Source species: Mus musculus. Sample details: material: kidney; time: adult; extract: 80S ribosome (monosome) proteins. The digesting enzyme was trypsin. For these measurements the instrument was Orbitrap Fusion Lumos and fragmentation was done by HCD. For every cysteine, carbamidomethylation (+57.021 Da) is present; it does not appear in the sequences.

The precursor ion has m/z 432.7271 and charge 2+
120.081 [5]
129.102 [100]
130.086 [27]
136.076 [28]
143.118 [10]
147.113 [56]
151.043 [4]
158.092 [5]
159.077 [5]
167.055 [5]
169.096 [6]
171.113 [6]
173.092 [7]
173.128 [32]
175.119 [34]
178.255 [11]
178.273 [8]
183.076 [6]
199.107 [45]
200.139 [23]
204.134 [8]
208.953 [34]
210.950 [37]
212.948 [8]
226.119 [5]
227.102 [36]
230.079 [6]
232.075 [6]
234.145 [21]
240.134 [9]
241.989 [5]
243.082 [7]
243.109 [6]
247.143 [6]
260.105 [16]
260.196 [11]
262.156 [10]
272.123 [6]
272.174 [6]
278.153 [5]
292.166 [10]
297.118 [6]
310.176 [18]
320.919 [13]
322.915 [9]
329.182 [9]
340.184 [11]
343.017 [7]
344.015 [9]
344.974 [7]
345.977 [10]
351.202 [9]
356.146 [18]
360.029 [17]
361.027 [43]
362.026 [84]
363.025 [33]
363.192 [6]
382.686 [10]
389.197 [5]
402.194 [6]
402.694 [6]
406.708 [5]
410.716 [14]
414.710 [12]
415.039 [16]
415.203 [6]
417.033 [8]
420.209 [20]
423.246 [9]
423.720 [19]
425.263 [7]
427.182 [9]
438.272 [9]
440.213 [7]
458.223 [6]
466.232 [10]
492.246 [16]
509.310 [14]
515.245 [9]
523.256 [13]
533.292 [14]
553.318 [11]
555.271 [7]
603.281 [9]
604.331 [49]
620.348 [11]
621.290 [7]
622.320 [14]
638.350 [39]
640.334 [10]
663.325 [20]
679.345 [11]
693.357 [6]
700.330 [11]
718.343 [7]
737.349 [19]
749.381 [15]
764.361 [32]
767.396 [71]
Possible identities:
- PEEAKYK | 99%
Chemical formula: C39H61N9O13; Mass error: +0.9 ppm; Explained intensity: 37%; Cleavage: one end was not made by the enzyme
Peak annotations:
m/z 147.113: y1 +K
m/z 310.176: y2 +Y
m/z 438.272: y3 +K
m/z 509.310: y4 +A
m/z 638.350: y5 +E
m/z 767.396: y6 +E
m/z 227.102: b2 +PE
m/z 356.146: b3 +E
m/z 427.182: b4 +A
m/z 555.271: b5 +K
m/z 718.343: b6 +Y
m/z 129.102: y1-H2O
m/z 130.086: y1-NH3
m/z 292.166: y2-H2O
m/z 620.348: y5-H2O
m/z 749.381: y6-H2O
m/z 700.330: b6-H2O
m/z 199.107: a2
m/z 423.720: p-H2O++
m/z 329.182: int(EAK)
m/z 458.223: int(EEAK)
m/z 492.246: int(EAKY)
m/z 136.076: immonium Y